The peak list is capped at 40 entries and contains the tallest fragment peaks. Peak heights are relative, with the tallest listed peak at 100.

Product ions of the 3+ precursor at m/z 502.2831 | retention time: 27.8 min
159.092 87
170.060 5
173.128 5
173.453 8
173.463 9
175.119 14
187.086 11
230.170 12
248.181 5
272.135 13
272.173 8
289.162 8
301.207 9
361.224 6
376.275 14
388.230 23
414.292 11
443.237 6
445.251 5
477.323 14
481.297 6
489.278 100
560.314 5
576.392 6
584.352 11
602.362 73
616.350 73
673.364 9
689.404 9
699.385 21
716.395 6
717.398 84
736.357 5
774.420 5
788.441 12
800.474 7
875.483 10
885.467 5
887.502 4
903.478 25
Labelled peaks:
- 175.12: y1
- 289.16: y2
- 388.23: y3
- 489.28: y4
- 602.36: y5
- 788.44: y6
- 445.25: y7 2+
- 301.21: b1
- 414.29: b2
- 616.35: b4
- 717.40: b5
- 903.48: b6
- 272.14: y2-NH3
- 584.35: y5-H2O
- 699.39: b5-H2O
- 885.47: b6-H2O
- 689.40: a5
- 875.48: a6
- 159.09: Imm-W
- 230.17: whole tag
What it could be: {"[+229.1629]-AISDTWLTVNR": "99%"}
Modifications: a TMT 6/10/11-plex tag on the N-terminus
Elemental formula: C64[13C]4H110N17[15N]O20
Monoisotopic mass: 1503.8248 Da
Mass error: +1.8 ppm
Bonds covered: 9 of 10
Protein: Islet cell autoantigen 1 (ICA1, Q05084)
Organism: Homo sapiens
Residues the ladder does not order: S3-D4

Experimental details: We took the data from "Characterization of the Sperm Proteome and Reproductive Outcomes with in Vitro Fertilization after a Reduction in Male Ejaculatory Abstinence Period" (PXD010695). Organism of origin: Homo sapiens. Recorded for this sample: material: sperm from semen; clinical group: normal. For digestion, trypsin was used. The measurements used Orbitrap Fusion as the mass spectrometer and HCD for fragmentation.